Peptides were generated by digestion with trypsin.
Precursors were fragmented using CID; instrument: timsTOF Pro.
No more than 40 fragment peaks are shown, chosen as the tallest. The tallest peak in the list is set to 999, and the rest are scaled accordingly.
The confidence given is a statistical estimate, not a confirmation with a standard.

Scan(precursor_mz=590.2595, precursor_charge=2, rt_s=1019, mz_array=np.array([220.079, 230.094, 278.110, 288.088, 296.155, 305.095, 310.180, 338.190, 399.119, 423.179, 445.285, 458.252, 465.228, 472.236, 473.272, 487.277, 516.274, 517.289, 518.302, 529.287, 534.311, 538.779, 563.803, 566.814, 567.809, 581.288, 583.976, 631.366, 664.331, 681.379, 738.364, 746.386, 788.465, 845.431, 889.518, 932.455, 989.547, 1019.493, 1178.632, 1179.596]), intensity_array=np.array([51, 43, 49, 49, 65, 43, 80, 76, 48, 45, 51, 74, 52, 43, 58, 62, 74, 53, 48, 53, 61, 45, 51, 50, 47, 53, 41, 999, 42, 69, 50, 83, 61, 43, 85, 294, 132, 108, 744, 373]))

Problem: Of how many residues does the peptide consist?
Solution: It has 10 residues.

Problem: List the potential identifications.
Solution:
#1 C(cam)SGEDPPVYR (prob. 99%)

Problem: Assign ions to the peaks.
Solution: 338.190 [y2]; 534.311 [y4]; 631.366 [y5]; 746.386 [y6]; 932.455 [y8]; 1019.493 [y9]; 305.095 [b3]; 517.289 [y4-NH3]; 220.079 [a2]

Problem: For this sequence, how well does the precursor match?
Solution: The error is +1.5 ppm, given a calculated m/z of 590.2586.

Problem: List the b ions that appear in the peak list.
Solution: b3.

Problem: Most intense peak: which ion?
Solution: The annotation at m/z 631.366 is y5, which stands for the last 5 residues (PPVYR), charge 1+.